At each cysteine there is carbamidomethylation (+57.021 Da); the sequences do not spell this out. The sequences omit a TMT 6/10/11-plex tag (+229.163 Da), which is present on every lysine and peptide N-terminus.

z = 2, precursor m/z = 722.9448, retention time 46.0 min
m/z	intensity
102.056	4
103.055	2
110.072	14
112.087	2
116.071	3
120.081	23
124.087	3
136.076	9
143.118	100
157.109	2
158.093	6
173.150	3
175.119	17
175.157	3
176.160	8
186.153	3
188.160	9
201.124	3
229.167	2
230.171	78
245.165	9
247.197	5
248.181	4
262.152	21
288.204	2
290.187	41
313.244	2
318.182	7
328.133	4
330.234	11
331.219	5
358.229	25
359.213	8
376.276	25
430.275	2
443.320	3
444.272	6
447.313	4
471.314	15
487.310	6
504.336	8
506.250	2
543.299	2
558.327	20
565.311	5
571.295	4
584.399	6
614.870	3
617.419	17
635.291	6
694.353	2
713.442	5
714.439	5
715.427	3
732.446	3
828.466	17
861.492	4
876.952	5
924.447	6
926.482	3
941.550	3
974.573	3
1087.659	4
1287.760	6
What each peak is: 102.056: imm(E), 230.171: tag ion, 330.234: a1, 358.229: b1, 376.276: y1, 443.320: a2, 471.314: b2, 487.310: y2-NH3, 504.336: y2, 584.399: b3, 617.419: y3, 713.442: b4, 714.439: y4-H2O, 715.427: y4-NH3, 732.446: y4, 828.466: b5, 861.492: y5, 941.550: b6, 974.573: y6, 1087.659: y7
Candidate: QLLEDIQK - very high, 99%
Chemical formula: C59[13C]8H115N13[15N]2O19; Theoretical neutral mass: 1443.8703 Da; Share of listed intensity explained: 38%; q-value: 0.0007; Protein match: Cytohesin-4 (Cyth4, Q80YW0); Species: Mus musculus; Neutral mass: 1443.875 Da; Residues whose order the peaks leave open: none

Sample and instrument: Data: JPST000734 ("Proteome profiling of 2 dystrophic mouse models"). Taxon: Mus musculus. Sample details: strain: C57BL/6 background; material: tibialis anterior muscle; health: mixed: healthy and Duchenne muscular dystrophy models; multiplexed genotypes: wild type, mdx, mdx52 (3 mice each); fraction: IEF fraction 42. Enzyme: trypsin. Run on Q Exactive, fragmented with HCD.